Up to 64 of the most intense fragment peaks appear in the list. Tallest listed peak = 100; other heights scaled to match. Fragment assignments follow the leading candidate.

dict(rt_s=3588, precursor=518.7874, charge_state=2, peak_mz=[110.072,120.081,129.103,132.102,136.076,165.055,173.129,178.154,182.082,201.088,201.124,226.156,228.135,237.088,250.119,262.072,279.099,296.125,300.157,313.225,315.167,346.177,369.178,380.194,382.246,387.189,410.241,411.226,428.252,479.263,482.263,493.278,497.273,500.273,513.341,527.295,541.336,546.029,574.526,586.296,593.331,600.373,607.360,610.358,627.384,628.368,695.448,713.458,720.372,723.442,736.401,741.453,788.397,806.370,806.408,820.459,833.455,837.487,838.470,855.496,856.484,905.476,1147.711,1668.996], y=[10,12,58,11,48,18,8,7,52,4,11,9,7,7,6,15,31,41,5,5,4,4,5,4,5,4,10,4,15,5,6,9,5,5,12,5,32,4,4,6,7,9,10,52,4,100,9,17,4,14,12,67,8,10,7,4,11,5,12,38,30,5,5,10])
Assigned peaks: immonium Y 136.076; internal-IS-CO 173.129; y(1) 182.082; internal-IS 201.124; internal-IN 228.135; y(2)-NH3 279.099; y(2) 296.125; internal-LAD 300.157; b(3) 313.225; internal-SIN 315.167; internal-ADIS 387.189; b(4)-H2O 410.241; b(4)-NH3 411.226; b(4) 428.252; a(5) 513.341; b(5) 541.336; a(6) 600.373; b(6)-H2O 610.358; b(6) 628.368; a(7) 713.458; b(7)-H2O 723.442; b(7) 741.453; b(8)-H2O 837.487; b(8)-NH3 838.470; b(8) 855.496
Peptide matches:
1. KLADISINY, probability 99%
Formula: C47H77N11O15; Monoisotopic mass: 1035.5601 Da; Mass error: +0.2 ppm; Taxon: Homo sapiens; Order not shown by the fragments: K1-A3

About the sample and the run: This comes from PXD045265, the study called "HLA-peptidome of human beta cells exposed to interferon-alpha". The sample under study is from Homo sapiens. There was no protease digestion in this experiment. MS used: Q Exactive HF.